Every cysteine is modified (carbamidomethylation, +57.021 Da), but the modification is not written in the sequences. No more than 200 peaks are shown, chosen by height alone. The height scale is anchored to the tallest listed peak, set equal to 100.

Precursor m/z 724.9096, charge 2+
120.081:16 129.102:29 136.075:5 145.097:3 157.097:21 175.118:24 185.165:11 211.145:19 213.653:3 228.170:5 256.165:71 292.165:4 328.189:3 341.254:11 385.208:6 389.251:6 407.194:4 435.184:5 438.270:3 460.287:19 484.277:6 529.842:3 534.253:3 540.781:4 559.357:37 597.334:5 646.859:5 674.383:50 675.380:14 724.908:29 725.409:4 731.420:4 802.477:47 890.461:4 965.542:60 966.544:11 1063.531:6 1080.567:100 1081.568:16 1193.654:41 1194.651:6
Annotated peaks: 175.12 -> y1 +R, 389.25 -> y3 +TL, 460.29 -> y4 +A, 559.36 -> y5 +V, 674.38 -> y6 +D, 802.48 -> y7 +K, 965.54 -> y8 +Y, 1080.57 -> y9 +D, 540.78 -> y9 2+, 1193.65 -> y10 +I, 597.33 -> y10 2+, 646.86 -> y11 2+ +V, 157.10 -> b2 +VG, 256.17 -> b3 +V, 484.28 -> b5 +ID, 890.46 -> b8 +YKD, 1063.53 -> y9-NH3, 129.10 -> a2, 228.17 -> a3, 724.91 -> parent 2+, 292.17 -> internal YK, 328.19 -> internal VID, 385.21 -> internal GVID, 407.19 -> internal DYK, 136.08 -> Imm-Y, 675.38 -> y6 isotope, 725.41 -> parent 2+ isotope, 966.54 -> y8 isotope, 1081.57 -> y9 isotope, 1194.65 -> y10 isotope
Peptide matches: {"VGVIDYKDVATLR": 0.99}
Monoisotopic mass: 1447.8035 Da
Mass error: +0.8 ppm
Share of listed intensity explained: 89%
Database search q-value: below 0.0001
Protein match: 30S ribosomal protein S18 (rpsR, A0ACD4B6I2)
Position in protein: 27-39

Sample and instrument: Sample organism: Microbacterium sp. The sample: strain: Viu2A. Proteins were cut into peptides with trypsin. Recorded on Q Exactive HF.